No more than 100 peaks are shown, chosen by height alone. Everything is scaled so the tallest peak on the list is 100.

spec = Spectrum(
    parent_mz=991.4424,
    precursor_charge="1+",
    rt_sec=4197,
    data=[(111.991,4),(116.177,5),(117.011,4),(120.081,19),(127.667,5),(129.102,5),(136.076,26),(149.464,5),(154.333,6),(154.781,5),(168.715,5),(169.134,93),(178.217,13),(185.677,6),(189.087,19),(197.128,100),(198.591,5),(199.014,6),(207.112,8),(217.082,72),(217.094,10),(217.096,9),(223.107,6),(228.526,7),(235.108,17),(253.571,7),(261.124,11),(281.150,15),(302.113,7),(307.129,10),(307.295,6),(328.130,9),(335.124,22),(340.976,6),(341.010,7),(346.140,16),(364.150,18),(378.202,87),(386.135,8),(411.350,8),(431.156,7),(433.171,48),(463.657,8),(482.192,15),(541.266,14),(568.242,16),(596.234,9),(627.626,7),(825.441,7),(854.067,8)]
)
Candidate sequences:
  SEFSYPVY (prob. 99%)
Modified residues: none
Chemical formula: C48H62N8O15
Precursor mass error: +1.7 ppm
Intensity explained: 39%
Bonds covered: 5 of 7
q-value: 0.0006
Protein match: RCC1 and BTB domain-containing protein 2 (RCBTB2, O95199)
Precursor neutral mass: 990.435 Da
Order not shown by the fragments: S1-E2, V7-Y8
Identified fragments: 281.150 (y2); 378.202 (y3); 541.266 (y4); 217.082 (b2); 364.150 (b3); 433.171 (b4-H2O); 596.234 (b5-H2O); 189.087 (a2); 120.081 (F immonium); 136.076 (Y immonium)

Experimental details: Sample species: Homo sapiens. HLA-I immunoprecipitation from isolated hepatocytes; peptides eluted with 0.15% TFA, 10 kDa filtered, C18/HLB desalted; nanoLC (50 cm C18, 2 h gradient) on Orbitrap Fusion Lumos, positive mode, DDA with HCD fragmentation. Prep note: protease digestion skipped. Mass spectrometer: Orbitrap Fusion Lumos. Fragmentation method: HCD.